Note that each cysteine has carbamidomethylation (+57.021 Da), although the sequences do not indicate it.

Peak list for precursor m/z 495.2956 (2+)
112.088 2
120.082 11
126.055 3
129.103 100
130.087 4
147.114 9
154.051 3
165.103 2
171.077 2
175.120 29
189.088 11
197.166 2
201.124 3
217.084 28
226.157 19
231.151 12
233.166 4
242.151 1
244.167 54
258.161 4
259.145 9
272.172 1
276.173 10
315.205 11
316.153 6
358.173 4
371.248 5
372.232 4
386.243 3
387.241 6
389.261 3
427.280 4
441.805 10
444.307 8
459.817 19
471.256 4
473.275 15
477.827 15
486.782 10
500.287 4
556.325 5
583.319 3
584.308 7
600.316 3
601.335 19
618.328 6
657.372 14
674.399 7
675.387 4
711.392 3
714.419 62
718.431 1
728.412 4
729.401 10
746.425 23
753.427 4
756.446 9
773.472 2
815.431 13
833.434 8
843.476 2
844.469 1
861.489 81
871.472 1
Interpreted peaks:
mz,ion
120.08,imm F
129.10,y1-H2O
130.09,y1-NH3
147.11,y1
226.16,y2-H2O
242.15,int(IQ)
244.17,y2
258.16,b2-H2O
259.15,b2-NH3
276.17,b2
315.21,y3
358.17,int(QSAA)
371.25,b3-H2O
372.23,b3-NH3
386.24,y4
389.26,b3
473.28,y5
486.78,prec-NH3^2
500.29,b4-NH3
583.32,y6-H2O
584.31,y6-NH3
601.34,y6
657.37,b6-H2O
675.39,b6
714.42,y7
718.43,a7
728.41,b7-H2O
729.40,b7-NH3
746.43,b7
843.48,b8
844.47,y8-NH3
861.49,y8
Rank 1: KFIQSAAPK 0.99
Elemental formula: C46H76N12O12; Mass error: +6.1 ppm; Intensity explained: 68%; Cleavages seen: 8 of 8; Species: Homo sapiens; Order taken from the database: none

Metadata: Origin (species): Homo sapiens. Tandem mass spectra were obtained by HCD.